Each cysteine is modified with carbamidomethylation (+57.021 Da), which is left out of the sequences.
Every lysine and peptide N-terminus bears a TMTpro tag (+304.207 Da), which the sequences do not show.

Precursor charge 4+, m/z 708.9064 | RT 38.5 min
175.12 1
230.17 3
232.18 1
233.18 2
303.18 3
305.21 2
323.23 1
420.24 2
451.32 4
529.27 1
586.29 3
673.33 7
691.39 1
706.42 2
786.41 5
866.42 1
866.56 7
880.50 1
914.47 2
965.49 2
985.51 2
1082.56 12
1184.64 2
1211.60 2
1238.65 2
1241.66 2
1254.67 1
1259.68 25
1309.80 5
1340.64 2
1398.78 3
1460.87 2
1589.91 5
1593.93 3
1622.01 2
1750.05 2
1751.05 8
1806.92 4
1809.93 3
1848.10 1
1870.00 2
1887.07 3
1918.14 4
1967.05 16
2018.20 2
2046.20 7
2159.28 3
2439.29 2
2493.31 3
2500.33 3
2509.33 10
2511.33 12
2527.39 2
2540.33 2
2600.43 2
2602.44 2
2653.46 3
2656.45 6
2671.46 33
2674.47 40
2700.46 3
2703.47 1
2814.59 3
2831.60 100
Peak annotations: {"y1": 175.12, "y3": 303.18, "y5": 529.27, "y6": 586.29, "y7": 673.33, "y8": 786.41, "y9": 914.47, "y10": 985.51, "y11": 1082.56, "y12": 1211.60, "y13": 1340.64, "y15": 1870.00, "y16": 1967.05, "b2": 866.56, "b6": 1622.01, "b7": 1751.05, "b8": 1848.10, "intact tag": 305.21}
Hits:
- KEPPKEEPAQLSGPEAGR | 99%
Mass error: +0.1 ppm | Bonds covered: 13 of 17 | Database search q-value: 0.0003 | Order not fixed by the main ion series: K1-E2, P4-K5, P14-E15, A16-G17

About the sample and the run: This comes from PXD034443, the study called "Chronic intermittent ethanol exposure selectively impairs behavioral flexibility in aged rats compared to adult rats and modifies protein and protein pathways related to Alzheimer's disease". Sample source (organism): Rattus norvegicus. Conditions of this sample: material: hippocampus; time: aged (70 weeks old at start); tmt mix: ethanol gavage and water gavage rats; fraction: 2. Proteolysis: trypsin. MS used: Q Exactive HF.